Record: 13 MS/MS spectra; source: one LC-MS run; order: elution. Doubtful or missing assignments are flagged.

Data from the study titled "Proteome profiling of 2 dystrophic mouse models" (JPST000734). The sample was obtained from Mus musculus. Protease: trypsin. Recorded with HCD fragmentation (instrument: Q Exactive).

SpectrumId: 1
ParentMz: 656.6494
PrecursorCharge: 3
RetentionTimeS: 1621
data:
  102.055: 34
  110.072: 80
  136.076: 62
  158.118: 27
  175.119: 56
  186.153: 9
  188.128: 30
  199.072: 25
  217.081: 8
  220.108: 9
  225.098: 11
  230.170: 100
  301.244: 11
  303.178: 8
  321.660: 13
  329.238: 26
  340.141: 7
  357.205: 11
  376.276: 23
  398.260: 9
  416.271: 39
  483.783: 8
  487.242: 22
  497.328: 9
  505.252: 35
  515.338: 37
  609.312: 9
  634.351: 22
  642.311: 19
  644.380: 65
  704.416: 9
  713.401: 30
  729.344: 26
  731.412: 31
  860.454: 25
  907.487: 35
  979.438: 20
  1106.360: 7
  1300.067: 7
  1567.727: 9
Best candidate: [TMT6plex]-VSVESEESYSHW[Oxidation]QR
Match confidence: moderate, 75%
Ions assigned:
whole tag: 230.170
immonium H: 110.072
b_4: 644.380
immonium Y: 136.076
y_1: 175.119
b_2: 416.271
b_3: 515.338
y_3: 505.252
immonium E: 102.055
b_5: 731.412
b_5-18: 713.401
y_5: 729.344
b_1: 329.238
b_6: 860.454
int. ES-18: 199.072
y_3-18: 487.242
y_7: 979.438
y_4: 642.311
y_4^2: 321.660
int. SH: 225.098
a_1: 301.244
b_3-18: 497.328
b_2-18: 398.260
y_2: 303.178
int. ES: 217.081
int. HW[Oxidation]: 340.141

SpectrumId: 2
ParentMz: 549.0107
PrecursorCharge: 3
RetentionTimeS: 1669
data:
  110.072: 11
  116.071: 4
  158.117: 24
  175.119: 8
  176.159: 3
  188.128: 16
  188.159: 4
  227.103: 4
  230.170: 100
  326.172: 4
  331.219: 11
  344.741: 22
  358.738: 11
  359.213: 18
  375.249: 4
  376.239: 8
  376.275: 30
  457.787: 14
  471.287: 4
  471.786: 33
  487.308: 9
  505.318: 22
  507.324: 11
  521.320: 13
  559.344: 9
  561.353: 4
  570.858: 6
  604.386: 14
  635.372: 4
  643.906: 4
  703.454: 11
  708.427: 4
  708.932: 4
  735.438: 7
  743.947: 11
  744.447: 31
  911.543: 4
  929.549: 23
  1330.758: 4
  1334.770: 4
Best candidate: [TMT6plex]-EK[TMT6plex]PEVVEK[TMT6plex]
Match confidence: very high, 99%
Share of listed intensity explained: 60%
Ions assigned:
whole tag: 230.170
b_4^2: 471.786
y_1: 376.275
y_6: 929.549
y_2: 505.318
b_1: 359.213
y_3: 604.386
b_5^2: 521.320
y_4: 703.454
a_1: 331.219
b_2^2: 358.738
y_2-18: 487.308
b_6^2: 570.858
y_7^2: 643.906
b_7^2: 635.372
int. PEV: 326.172
y_6-18: 911.543

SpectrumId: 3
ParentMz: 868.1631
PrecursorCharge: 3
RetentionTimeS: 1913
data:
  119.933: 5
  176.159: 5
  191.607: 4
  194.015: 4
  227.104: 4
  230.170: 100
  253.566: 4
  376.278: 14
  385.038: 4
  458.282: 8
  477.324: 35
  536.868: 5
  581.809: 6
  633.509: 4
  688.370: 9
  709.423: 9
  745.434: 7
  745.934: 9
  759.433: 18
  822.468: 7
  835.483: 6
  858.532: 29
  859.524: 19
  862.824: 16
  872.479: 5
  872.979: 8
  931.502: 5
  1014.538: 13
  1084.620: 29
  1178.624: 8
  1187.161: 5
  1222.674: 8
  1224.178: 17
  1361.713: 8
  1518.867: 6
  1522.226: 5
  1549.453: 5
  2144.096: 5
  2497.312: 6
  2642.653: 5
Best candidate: [TMT6plex]-K[Succinyl]TEAATTAGK[TMT6plex]PEPNAVTK[TMT6plex] as its M+1 isotope
Match confidence: low, 40%
Ions assigned:
whole tag: 230.170
y_2: 477.324
y_8: 1084.620
y_6: 858.532
b_10^2: 759.433
y_1: 376.278
b_7-18: 1014.538
b_3: 688.370
b_1: 458.282
b_12^2 M+1: 872.979
b_6: 931.502
b_12^2: 872.479

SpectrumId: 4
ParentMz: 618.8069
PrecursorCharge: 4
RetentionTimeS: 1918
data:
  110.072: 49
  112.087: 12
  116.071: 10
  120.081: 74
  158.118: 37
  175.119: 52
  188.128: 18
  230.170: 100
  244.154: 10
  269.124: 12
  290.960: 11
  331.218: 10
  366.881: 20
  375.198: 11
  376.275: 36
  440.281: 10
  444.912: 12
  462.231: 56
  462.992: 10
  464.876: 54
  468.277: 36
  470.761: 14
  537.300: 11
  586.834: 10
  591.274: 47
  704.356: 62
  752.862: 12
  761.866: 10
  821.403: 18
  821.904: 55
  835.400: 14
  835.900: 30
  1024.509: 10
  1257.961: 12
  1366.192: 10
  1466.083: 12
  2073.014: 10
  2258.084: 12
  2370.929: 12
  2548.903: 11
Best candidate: [TMT6plex]-THIEQRPD[Dehydrated]C[Carbamidomethyl]SSFVIESAER
Match confidence: low, 45%
Not ruled out: [TMT6plex]-THIEQRPDC[Carbamidomethyl]S[Dehydrated]SFVIESAER, very low, 15%; [TMT6plex]-THIEQRPDC[Carbamidomethyl]SS[Dehydrated]FVIESAER, very low, 15%; [TMT6plex]-THIE[Dehydrated]QRPDC[Carbamidomethyl]SSFVIESAER, very low, 10%
The fragments leave the site open.
Ions assigned for the first candidate:
whole tag: 230.170
immonium F: 120.081
y_6: 704.356
y_4: 462.231
y_1: 175.119
immonium H: 110.072
y_5: 591.274
b_2: 468.277
b_12^2: 835.400
b_11-18^2: 752.862
immonium R-17: 112.087
y_3: 375.198
b_1: 331.218
b_11^2: 761.866
a_2: 440.281

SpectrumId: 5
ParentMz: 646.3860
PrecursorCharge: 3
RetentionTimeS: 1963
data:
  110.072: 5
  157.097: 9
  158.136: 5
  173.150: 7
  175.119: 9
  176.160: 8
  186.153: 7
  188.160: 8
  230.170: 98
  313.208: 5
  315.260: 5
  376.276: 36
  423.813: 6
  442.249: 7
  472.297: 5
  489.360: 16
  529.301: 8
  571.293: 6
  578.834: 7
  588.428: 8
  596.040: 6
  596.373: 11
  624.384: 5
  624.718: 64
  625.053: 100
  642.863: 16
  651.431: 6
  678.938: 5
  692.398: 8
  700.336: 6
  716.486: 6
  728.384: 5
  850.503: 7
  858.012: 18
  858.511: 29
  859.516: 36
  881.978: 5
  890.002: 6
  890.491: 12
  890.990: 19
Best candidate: [TMT6plex]-M[Oxidation]EEEK[TMT6plex]VQVIK[TMT6plex] as its M+1 isotope
Match confidence: high, 85%
Share of listed intensity explained: 56%
Ions assigned:
precursor-64^3 M+1: 625.053
whole tag: 230.170
precursor-64^3: 624.718
y_1: 376.276
y_2: 489.360
y_3: 588.428
b_2-64: 442.249
y_4: 716.486
b_4-64: 700.336
y_7^2: 651.431
b_3-64: 571.293

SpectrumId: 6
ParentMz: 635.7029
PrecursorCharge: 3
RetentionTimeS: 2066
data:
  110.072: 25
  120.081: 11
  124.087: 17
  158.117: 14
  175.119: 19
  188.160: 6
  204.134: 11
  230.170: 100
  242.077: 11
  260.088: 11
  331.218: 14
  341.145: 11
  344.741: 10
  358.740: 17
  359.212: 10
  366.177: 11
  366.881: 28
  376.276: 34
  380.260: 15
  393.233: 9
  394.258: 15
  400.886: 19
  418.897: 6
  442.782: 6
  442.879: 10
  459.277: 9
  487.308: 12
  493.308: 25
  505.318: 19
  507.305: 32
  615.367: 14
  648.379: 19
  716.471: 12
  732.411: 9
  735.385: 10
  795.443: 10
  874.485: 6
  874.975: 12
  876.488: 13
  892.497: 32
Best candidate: [TMT6plex]-EK[TMT6plex]APEPFE[Methyl]EK[TMT6plex]
Match confidence: high, 90%
Share of listed intensity explained: 52%
Ions assigned:
whole tag: 230.170
y_1: 376.276
b_5^2: 507.305
y_5: 892.497
y_3: 648.379
y_2: 505.318
b_2^2: 358.740
b_3^2: 394.258
a_1: 331.218
b_2: 716.471
y_2-18: 487.308
immonium F: 120.081
b_1: 359.212
y_4: 795.443
b_4^2: 442.782
y_5-18: 874.485

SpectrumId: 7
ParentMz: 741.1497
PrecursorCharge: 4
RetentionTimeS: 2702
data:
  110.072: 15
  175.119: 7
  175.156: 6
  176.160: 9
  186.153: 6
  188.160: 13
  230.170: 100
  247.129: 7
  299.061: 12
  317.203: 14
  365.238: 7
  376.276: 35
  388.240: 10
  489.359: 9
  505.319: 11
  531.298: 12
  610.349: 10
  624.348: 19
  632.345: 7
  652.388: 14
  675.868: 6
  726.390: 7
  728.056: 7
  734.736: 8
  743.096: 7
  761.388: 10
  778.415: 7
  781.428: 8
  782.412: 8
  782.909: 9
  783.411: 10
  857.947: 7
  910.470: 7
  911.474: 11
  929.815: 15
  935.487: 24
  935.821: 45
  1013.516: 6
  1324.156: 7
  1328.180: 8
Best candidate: none found

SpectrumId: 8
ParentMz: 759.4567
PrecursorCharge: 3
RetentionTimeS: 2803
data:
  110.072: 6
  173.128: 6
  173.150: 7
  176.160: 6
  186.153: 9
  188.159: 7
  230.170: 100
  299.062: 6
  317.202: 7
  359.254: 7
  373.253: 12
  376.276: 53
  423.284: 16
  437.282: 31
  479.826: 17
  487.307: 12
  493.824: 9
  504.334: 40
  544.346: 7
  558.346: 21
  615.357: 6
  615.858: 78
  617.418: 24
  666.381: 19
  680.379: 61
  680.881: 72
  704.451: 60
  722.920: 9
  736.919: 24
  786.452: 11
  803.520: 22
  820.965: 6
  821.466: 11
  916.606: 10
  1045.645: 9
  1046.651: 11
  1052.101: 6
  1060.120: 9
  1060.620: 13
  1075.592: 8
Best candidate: [TMT6plex]-ALSGK[TMT6plex]ADELSK[Succinyl]QLK[TMT6plex] as its M+1 isotope
Match confidence: very low, 30%
Not ruled out: [TMT6plex]-ALSGK[TMT6plex]ADELSK[Succinyl]LQK[TMT6plex] as its M+1 isotope, very low, 10%
These differ by one swap of neighbours.
Ions assigned for the first candidate:
whole tag: 230.170
b_8^2: 615.858
y_9^2: 680.881
y_1: 376.276
y_3: 617.418
b_4: 558.346
b_11-17^2: 821.466
y_6 M+1: 1046.651
y_6: 1045.645
b_6^2: 493.824
y_1-17: 359.254
b_11-18^2: 820.965

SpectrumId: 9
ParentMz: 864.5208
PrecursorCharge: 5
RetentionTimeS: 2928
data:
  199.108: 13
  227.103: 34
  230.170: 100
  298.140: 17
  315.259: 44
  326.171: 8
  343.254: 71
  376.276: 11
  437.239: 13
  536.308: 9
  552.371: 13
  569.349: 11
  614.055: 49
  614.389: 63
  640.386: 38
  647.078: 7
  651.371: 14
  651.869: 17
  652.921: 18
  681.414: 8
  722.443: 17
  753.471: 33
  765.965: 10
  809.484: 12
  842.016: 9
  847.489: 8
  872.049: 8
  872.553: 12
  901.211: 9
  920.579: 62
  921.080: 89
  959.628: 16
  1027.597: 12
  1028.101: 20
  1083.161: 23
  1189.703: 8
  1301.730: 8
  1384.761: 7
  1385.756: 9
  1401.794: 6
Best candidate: [TMT6plex]-IPEAIPPK[TMT6plex]PESPPLEVPEVPPK[TMT6plex]EVTPEK[TMT6plex]K[TMT6plex] as its M+1 isotope
Match confidence: very high, 99%
Share of listed intensity explained: 90%
Ions assigned:
whole tag: 230.170
y_10^2 M+1: 921.080
b_1: 343.254
y_10^3 M+1: 614.389
y_10^2: 920.579
y_10^3: 614.055
a_1: 315.259
b_4: 640.386
int. PE: 227.103
b_5: 753.471
y_13^2: 1083.161
b_15^2 M+1: 1028.101
b_8^2: 652.921
int. PEA: 298.140
y_13^3: 722.443
y_4: 959.628
int. PPLE: 437.239
int. TP: 199.108
int. PPK[TMT6plex]: 552.371
y_9^2 M+1: 872.553
b_11^2: 809.484
b_15^2: 1027.597
b_3: 569.349
y_1: 376.276
b_10^2: 765.965
int. PPLEV: 536.308
int. PK[TMT6plex]PE: 681.414
int. EVP: 326.171
y_9^2: 872.049
y_11^3: 647.078

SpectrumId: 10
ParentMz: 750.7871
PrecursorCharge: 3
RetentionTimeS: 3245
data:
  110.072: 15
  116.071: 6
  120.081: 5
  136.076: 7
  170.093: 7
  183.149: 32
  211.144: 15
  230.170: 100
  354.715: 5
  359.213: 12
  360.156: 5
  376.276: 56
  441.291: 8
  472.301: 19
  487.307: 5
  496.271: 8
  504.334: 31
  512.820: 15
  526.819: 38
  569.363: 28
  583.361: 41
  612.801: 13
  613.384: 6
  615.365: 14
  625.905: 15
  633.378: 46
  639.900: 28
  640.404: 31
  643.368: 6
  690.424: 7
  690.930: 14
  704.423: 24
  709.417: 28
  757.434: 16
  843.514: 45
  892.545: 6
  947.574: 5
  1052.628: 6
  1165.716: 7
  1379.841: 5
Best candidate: [TMT6plex]-EIRPALE[Methyl]LLEPIEQK[TMT6plex]
Match confidence: high, 85%
Share of listed intensity explained: 72%
Ions assigned:
whole tag: 230.170
y_1: 376.276
y_3: 633.378
y_5: 843.514
b_8^2: 583.361
b_7^2: 526.819
int. PI-28: 183.149
y_2: 504.334
b_9^2 M+1: 640.404
b_9^2: 639.900
b_10^2: 704.423
b_2: 472.301
int. PI: 211.144
y_3-18: 615.365
b_1: 359.213
b_8: 1165.716
b_6-17: 892.545
b_7: 1052.628
y_2-17: 487.307
b_4-17^2: 354.715

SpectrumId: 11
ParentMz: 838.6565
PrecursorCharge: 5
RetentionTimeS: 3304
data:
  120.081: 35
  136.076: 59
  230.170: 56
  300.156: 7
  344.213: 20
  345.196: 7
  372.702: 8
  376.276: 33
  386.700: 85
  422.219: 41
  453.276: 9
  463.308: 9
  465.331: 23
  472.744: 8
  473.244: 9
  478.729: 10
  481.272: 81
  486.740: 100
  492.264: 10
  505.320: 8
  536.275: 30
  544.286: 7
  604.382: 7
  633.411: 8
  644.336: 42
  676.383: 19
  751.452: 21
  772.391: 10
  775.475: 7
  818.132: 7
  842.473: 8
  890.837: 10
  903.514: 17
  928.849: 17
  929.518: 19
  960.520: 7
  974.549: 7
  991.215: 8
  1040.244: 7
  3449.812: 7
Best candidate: [TMT6plex]-NHYQAEVFSVNFAESEEAK[TMT6plex]K[TMT6plex]VINDFVEK[TMT6plex] as its M+1 isotope
Match confidence: very high, 98%
Share of listed intensity explained: 78%
Ions assigned:
b_6^2: 486.740
b_4^2: 386.700
b_2: 481.272
immonium Y: 136.076
whole tag: 230.170
b_3: 644.336
b_5^2: 422.219
immonium F: 120.081
y_1: 376.276
b_7^2: 536.275
y_4: 751.452
b_1: 344.213
y_18^3: 928.849
y_17^3: 890.837
b_4: 772.391
a_2: 453.276
y_2: 505.320
y_3: 604.382
y_9^2: 775.475
y_15^3: 818.132
int. AEV: 300.156

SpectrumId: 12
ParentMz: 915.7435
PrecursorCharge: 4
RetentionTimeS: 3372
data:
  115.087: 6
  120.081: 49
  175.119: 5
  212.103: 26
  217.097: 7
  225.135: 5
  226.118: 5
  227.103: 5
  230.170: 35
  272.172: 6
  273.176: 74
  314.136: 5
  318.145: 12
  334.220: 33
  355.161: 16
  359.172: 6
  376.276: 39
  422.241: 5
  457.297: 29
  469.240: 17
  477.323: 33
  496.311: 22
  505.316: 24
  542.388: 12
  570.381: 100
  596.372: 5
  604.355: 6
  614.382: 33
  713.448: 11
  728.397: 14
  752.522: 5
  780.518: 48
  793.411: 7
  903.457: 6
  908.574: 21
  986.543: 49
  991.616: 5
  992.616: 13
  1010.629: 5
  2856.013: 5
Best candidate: [TMT6plex]-INLPIQTFSALN[Deamidated]FRETSPEQRGSEVHTK[TMT6plex] as its M+1 isotope
Match confidence: low, 60%
Not ruled out: [TMT6plex]-INLPIQTFSALNFRETSPEQ[Deamidated]RGSEVHTK[TMT6plex] as its M+1 isotope, very low, 15%; [TMT6plex]-INLPIQTFSALNFRETSPEQRGSEVHTK[TMT6plex] as its M+2 isotope, very low, 10%
The 1 Da shift has two readings: isotope or deamidation.
Ions assigned for the first candidate:
b_3: 570.381
y_7: 986.543
immonium F: 120.081
b_5: 780.518
y_1: 376.276
whole tag: 230.170
y_2: 477.323
y_3: 614.382
b_2: 457.297
b_6: 908.574
int. PEQ: 355.161
b_7-18 M+1: 992.616
a_3: 542.388
y_4: 713.448
a_5: 752.522
int. PE: 227.103
int. SPE: 314.136
y_3-18: 596.372
b_7-18: 991.616

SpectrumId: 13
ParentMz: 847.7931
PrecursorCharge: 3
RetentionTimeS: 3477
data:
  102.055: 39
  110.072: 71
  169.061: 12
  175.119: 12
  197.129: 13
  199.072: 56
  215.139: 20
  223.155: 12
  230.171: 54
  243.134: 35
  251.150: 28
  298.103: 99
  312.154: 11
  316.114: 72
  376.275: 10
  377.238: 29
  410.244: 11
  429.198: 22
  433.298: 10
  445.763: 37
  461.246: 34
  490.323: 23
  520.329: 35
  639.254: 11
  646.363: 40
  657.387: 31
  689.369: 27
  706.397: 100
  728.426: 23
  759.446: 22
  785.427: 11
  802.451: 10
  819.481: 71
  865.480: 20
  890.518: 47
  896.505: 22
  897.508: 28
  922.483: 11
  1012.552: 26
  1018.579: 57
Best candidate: [TMT6plex]-FLSELAQLEENVHLARSQ[Deamidated]AR
Match confidence: low, 45%
Not ruled out: [TMT6plex]-FLSELAQLEENVHLAR[Deamidated]SQAR, very low, 35%; [TMT6plex]-FLSELAQLEEN[Deamidated]VHLARSQAR, very low, 5%
The fragments leave the site open.
Ions assigned for the first candidate:
b_4: 706.397
b_5: 819.481
immonium H: 110.072
b_7: 1018.579
whole tag: 230.171
b_6: 890.518
immonium E: 102.055
b_1: 377.238
y_6: 689.369
b_2: 490.323
y_1: 175.119
y_7-17: 785.427
y_8-17: 922.483
y_7: 802.451